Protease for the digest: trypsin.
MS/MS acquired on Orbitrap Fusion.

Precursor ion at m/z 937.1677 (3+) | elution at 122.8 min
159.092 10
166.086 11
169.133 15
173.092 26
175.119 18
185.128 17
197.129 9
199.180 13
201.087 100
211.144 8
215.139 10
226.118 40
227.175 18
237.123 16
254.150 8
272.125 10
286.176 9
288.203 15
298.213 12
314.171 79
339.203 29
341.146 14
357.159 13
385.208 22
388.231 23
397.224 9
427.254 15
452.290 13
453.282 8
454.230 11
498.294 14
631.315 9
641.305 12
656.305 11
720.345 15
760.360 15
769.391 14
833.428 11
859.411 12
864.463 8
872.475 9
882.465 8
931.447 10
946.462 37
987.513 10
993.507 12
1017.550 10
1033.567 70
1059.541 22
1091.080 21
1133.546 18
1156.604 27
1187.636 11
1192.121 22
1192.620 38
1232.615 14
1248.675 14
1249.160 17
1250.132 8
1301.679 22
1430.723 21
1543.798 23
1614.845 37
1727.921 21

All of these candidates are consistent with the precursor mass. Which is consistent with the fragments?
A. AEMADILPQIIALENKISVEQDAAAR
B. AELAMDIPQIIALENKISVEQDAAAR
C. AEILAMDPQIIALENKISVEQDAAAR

C fits best. Per candidate, the matched b and y ions number 16 for A, 19 for B and 21 for C.

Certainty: 90%
Assigned peaks: 173.092: a2; 175.119: y1; 185.128: int. LA; 199.180: int. IL-CO; 201.087: b2; 226.118: int. PQ; 227.175: int. IL; 286.176: a3; 298.213: int. ILA; 314.171: b3; 339.203: int. PQI; 341.146: int. DPQ; 388.231: y4; 427.254: b4; 452.290: int. PQII; 454.230: int. DPQI; 498.294: b5; 631.315: y6; 760.360: y7; 864.463: y16++; 946.462: y9; 1033.567: y19++; 1059.541: y10; 1091.080: y20++; 1156.604: y21++; 1187.636: y11; 1192.121: y22++; 1192.620: y22++ iso1; 1301.679: y12; 1430.723: y13; 1543.798: y14; 1614.845: y15; 1727.921: y16